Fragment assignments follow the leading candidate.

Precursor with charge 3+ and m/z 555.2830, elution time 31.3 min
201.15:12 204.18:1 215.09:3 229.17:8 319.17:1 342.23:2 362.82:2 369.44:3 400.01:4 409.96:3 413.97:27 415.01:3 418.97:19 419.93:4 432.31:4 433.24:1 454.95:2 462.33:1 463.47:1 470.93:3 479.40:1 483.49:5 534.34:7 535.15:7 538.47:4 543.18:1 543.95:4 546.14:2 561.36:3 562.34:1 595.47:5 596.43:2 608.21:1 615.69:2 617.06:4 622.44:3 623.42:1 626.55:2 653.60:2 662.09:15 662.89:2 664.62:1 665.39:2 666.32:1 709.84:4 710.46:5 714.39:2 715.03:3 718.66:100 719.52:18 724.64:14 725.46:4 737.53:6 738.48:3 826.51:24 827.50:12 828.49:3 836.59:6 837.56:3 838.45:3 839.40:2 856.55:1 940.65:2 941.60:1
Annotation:
mz,ion
201.15,a2
229.17,b2
413.97,b7++
432.31,y4
433.24,y4 isotope
470.93,b8++
561.36,y5
562.34,y5 isotope
617.06,b10++
662.09,y11++
718.66,y12++
724.64,y6
725.46,y6 isotope
826.51,b7
827.50,b7 isotope
Peptide call: DIIAHLYNYEIDGK
Reliability: 99%
Modified residues: none | Chemical formula: C76H114N18O24 | Calculated mass: 1662.8253 Da | Error: +1.1 ppm | Bond coverage: 6 of 13 | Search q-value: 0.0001 | From protein: Orotate phosphoribosyltransferase (pyrE, A0AAC9QVD9) | Protein positions: 188-201 | Species: Eubacterium limosum | Neutral mass: 1662.827 Da | Order not shown by the fragments: D1-I2, A4-Y7, I11-K14

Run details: The analysed material came from Eubacterium limosum. Experimental condition: strain: ATCC 8486; genome: CP019962.1; material: cells; treatment: gamma-butyrobetaine as growth substrate; dose: 50 mM; medium: defined anaerobic low salt medium. The peptides result from digestion with trypsin. The data come from Orbitrap Fusion. Fragment m/z values are accurate only to about 0.5.